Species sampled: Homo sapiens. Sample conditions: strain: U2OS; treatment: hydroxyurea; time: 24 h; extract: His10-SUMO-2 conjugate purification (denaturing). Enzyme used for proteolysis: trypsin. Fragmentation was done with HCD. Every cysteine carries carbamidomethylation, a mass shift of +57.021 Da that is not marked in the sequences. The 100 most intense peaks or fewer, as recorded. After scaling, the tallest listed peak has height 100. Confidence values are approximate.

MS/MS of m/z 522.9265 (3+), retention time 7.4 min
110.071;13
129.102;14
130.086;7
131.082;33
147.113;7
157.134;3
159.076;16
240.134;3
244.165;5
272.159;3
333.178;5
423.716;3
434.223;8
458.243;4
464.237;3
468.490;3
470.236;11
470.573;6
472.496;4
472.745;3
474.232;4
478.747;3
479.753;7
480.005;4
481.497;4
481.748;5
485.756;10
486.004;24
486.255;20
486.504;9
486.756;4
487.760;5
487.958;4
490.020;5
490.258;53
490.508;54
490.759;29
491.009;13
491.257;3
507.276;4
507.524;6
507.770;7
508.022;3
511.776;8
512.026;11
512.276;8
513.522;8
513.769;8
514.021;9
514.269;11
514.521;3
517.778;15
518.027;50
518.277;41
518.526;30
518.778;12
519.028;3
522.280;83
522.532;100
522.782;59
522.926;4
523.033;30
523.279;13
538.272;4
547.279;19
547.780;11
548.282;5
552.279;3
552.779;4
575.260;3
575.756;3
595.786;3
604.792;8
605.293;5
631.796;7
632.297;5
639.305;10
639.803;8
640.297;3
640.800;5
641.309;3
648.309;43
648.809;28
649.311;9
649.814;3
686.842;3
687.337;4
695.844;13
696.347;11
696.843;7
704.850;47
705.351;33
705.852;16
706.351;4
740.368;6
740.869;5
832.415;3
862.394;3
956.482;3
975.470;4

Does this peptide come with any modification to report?
No, none to report.

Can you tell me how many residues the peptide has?
14 residues long.

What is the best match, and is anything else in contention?
SALSDHQRTHTGEK
Match probability: 0.99

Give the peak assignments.
704.850: y12++
648.309: y11++
131.082: a2
705.351: y12++ M+1
648.809: y11++ M+1
547.279: y9++
159.076: b2
705.852: y12++ M+2
129.102: y1-H2O
695.844: y12-H2O++
110.071: imm H
696.347: y12-H2O++ M+1
470.236: y8-NH3++
547.780: y9++ M+1
639.305: y11-H2O++
649.311: y11++ M+2
639.803: y11-H2O++ M+1
434.223: y4
604.792: y10++
147.113: y1
130.086: y1-NH3
696.843: y12-H2O++ M+2
740.368: y13++
333.178: y3
605.293: y10++ M+1
740.869: y13++ M+1
548.282: y9++ M+2
244.165: a3
706.351: y12++ M+3
538.272: y9-H2O++
522.926: p+++
478.747: y8++
956.482: y8
272.159: b3
595.786: y10-H2O++
649.814: y11++ M+3

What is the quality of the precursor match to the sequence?
The error is +1.9 ppm, given a calculated m/z of 522.9255.

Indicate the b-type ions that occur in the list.
b2 and b3.

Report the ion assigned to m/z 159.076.
The ion b2 gives the peak at m/z 159.076; it corresponds to the first 2 residues (SA), charge 1+.